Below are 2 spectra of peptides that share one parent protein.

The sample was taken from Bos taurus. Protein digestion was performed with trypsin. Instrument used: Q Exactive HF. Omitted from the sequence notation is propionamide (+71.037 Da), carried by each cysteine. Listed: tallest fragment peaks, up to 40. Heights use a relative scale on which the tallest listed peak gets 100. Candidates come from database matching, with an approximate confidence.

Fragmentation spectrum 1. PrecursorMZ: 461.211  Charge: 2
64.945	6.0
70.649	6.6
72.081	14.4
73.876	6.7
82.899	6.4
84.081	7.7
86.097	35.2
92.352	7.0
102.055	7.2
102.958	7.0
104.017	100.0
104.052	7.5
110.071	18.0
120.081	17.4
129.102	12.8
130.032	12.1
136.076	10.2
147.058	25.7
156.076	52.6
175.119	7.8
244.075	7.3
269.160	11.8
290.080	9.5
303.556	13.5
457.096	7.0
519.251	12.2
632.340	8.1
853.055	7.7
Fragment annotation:
y(1)+: 156.076
y(2)+: 269.160
y(4)+: 519.251
y(5)+: 632.340
b(2)+: 290.080
a(1)+: 147.058
immonium L/I: 86.097
immonium H: 110.071
immonium Y: 136.076
Suggested sequence: CDLSYLH (prob. 0.95)

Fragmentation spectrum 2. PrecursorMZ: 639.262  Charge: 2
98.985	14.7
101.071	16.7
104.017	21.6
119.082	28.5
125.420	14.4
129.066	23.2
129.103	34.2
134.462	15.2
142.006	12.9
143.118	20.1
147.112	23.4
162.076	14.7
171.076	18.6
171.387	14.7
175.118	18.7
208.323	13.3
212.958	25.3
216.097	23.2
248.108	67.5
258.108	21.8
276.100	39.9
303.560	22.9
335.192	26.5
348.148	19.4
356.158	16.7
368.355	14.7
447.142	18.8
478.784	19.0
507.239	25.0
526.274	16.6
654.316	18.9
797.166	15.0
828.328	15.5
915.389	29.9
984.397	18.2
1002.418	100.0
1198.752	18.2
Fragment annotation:
y(1)+: 147.112
y(3)+: 335.192
y(5)+: 507.239
y(8)+: 915.389
y(9)+: 1002.418
b(2)+: 276.100
y(1)-H2O+: 129.103
a(2)+: 248.108
Suggested sequence: TCSSCFGDSTK (prob. 0.99)

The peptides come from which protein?
Methanethiol oxidase (SELENBP1, Q2KJ32).

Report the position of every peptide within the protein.
TCSSCFGDSTK (79-89), CDLSYLH (131-137).

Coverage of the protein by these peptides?
Covered residues: 18/472 (4%).